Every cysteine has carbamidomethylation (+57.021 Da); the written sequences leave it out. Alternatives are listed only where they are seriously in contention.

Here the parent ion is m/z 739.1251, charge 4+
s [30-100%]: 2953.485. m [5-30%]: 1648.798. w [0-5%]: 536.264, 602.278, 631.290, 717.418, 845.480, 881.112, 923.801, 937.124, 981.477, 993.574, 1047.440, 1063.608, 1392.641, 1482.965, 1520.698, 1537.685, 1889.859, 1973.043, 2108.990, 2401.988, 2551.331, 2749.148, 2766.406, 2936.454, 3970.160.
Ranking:
#1 GEKNFRTEHYEEQIEAFKSIIQEK: 60%
Marked peaks: y6 (717.418), y9 (1063.608), b12 (1520.698), b17 (2108.990), p (2953.485)

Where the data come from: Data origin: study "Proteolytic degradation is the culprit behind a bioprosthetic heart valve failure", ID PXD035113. The biological source of the sample is Homo sapiens. Proteins were digested with trypsin. What were the spectra measured on? maXis.